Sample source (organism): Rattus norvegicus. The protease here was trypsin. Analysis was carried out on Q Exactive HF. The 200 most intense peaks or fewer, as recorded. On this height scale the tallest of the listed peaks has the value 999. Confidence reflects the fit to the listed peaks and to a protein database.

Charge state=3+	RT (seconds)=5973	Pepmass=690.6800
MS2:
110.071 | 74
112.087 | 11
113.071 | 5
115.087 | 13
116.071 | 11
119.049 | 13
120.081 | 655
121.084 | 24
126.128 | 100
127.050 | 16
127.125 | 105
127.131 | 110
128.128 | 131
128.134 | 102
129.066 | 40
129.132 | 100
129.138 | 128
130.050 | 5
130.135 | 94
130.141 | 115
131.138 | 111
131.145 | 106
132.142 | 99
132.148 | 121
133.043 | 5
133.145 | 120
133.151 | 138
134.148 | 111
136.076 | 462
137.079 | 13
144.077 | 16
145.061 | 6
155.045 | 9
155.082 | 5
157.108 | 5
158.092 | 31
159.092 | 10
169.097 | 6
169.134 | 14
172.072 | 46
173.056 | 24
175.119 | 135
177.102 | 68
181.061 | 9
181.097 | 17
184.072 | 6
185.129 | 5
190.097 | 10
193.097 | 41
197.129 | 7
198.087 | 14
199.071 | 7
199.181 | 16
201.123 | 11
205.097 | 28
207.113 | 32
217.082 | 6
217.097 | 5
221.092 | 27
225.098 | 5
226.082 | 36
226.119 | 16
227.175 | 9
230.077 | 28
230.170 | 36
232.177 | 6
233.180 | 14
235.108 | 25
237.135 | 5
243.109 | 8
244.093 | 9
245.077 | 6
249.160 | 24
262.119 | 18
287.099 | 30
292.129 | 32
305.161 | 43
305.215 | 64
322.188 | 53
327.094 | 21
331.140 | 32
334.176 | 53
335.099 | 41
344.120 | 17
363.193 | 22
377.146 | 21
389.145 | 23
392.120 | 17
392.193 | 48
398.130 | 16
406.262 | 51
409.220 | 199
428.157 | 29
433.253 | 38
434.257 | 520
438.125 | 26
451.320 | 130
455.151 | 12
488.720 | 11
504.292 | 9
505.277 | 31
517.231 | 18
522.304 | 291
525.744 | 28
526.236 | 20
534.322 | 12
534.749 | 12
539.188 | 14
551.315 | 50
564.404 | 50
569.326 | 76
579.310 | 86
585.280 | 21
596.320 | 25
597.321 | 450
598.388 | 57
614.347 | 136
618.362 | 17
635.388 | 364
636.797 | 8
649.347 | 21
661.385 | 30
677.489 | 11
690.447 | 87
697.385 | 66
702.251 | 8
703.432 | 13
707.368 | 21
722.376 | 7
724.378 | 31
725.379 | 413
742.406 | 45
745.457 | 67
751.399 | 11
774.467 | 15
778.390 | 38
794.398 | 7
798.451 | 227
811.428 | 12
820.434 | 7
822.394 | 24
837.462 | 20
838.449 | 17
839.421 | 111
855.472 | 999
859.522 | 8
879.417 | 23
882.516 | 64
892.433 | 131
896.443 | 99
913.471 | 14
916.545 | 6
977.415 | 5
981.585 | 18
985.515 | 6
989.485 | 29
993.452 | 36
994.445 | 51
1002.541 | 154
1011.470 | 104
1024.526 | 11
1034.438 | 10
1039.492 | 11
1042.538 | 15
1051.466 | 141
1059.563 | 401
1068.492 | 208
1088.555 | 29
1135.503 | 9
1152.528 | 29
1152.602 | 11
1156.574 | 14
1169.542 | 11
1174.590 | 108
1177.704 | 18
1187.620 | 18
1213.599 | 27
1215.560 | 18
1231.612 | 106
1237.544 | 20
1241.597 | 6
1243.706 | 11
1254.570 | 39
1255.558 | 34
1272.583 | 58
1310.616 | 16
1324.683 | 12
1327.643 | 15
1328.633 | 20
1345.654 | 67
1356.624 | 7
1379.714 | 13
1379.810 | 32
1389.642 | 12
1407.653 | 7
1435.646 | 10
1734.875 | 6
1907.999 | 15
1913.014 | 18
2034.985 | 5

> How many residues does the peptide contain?
The peptide has 15 residues.

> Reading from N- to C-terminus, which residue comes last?
Arginine, i.e. R.

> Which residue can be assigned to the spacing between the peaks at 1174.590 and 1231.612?
Observed difference: 57.022. Matching residue: glycine (G). Residue mass: 57.021.

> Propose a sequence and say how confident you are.
(+304.21)-EYQNGDGFGYLLSFR
Reliability: 0.99

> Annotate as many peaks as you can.
112.087: imm R-NH3 | 120.081: imm F | 121.084: imm F 13C | 126.128: tag reporter | 127.125: tag reporter | 127.131: tag reporter | 128.128: tag reporter | 128.134: tag reporter | 129.132: tag reporter | 129.138: tag reporter | 130.135: tag reporter | 130.141: tag reporter | 131.138: tag reporter | 131.145: tag reporter | 132.142: tag reporter | 132.148: tag reporter | 133.145: tag reporter | 133.151: tag reporter | 134.148: tag reporter | 136.076: imm Y | 137.079: imm Y 13C | 144.077: internal NG-CO | 145.061: internal GD-CO | 157.108: y1-H2O | 158.092: y1-NH3 | 172.072: internal NG | 173.056: internal GD | 175.119: y1 | 177.102: internal GF-CO | 193.097: internal GY-CO | 199.181: internal LL-CO | 201.123: internal LS | 205.097: internal GF | 207.113: internal SF-CO | 217.097: internal SF-H2O | 221.092: internal GY | 227.175: internal LL | 230.077: internal GDG | 235.108: internal SF | 243.109: internal QN | 262.119: internal GFG | 287.099: internal NGD | 292.129: internal YQ | 305.161: y2-NH3 | 305.215: intact tag | 322.188: y2 | 334.176: internal GYL | 344.120: internal NGDG | 377.146: internal GDGF | 392.193: y3-NH3 | 406.262: a1 | 409.220: y3 | 434.257: b1 | 504.292: y4-H2O | 505.277: y4-NH3 | 522.304: y4 | 569.326: a2 | 579.310: b2-H2O | 597.321: b2 | 618.362: y5-NH3 | 635.388: y5 | 697.385: a3 | 707.368: b3-H2O | 725.379: b3 | 798.451: y6 | 811.428: a4 | 822.394: b4-NH3 | 837.462: y7-H2O | 838.449: y7-NH3 | 839.421: b4 | 855.472: y7 | 879.417: b5-NH3 | 896.443: b5 | 985.515: y8-NH3 | 993.452: b6-H2O | 994.445: b6-NH3 | 1002.541: y8 | 1011.470: b6 | 1042.538: y9-NH3 | 1051.466: b7-NH3 | 1059.563: y9 | 1068.492: b7 | 1156.574: y10-H2O | 1174.590: y10 | 1213.599: y11-H2O | 1215.560: b8 | 1231.612: y11 | 1254.570: b9-H2O | 1272.583: b9 | 1327.643: y12-H2O | 1328.633: y12-NH3 | 1345.654: y12 | 1407.653: a10 | 1435.646: b10

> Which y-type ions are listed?
y1, y2, y3, y4, y5, y6, y7, y8, y9, y10, y11 and y12.